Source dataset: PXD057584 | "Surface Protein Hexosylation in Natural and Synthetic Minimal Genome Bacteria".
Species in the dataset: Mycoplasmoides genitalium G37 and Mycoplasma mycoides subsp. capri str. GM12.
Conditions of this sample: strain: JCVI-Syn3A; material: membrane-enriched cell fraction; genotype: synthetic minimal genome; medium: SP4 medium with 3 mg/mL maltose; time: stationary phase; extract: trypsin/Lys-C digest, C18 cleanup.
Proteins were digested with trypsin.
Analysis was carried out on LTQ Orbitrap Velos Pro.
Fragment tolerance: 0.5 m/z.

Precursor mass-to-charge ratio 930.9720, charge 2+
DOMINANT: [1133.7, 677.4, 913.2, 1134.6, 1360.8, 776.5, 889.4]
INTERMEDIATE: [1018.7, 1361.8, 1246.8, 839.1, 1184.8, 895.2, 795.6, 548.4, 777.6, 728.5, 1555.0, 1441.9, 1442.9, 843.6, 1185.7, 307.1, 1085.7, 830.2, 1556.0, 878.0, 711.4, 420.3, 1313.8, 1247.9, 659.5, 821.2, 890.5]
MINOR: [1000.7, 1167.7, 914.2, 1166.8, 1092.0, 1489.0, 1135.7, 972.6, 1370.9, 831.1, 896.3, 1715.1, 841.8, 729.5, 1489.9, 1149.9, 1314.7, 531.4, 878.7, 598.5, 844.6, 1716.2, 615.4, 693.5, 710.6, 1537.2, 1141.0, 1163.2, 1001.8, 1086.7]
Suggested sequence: IASTQNIDELVEQIC(+57.02)K - 0.99
PTMs: carbamidomethylation on C15
Theoretical neutral mass: 1859.9299 Da
Precursor error: -0.2 ppm
Explained intensity: 82%
Backbone bonds with an ion: 14 of 15
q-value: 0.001
Protein: Energy-coupling factor transporter ATP-binding protein EcfA1 (ecfA1, Q6MSQ1)
Precursor neutral mass: 1859.929 Da
Annotation:
y2 307.1
y3 420.3
y4 548.4
y5 677.4
y6 776.5
y7 889.4
y8 1018.7
y9 1133.7
y10 1246.8
y11 1360.8
y12 1489.0
y13^2 795.6
y14^2 839.1
b6 615.4
b7 728.5
b8 843.6
b9 972.6
b10 1085.7
b11 1184.8
b12 1313.8
b13 1441.9
b14 1555.0
b15 1715.1
y4-NH3 531.4
y5-H2O 659.5
y8-H2O 1000.7
y14-H2O^2 830.2
b6-NH3 598.5
b7-H2O 710.6
b7-NH3 711.4
b11-H2O 1166.8
b11-NH3 1167.7
b7+i 729.5
y6+i 777.6
b8+i 844.6
y7+i 890.5
y8-H2O+i 1001.8
b10+i 1086.7
y9+i 1134.6
b11+i 1185.7
y10+i 1247.9
b12+i 1314.7
y11+i 1361.8
b13+i 1442.9
y12+i 1489.9
b14+i 1556.0
b15+i 1716.2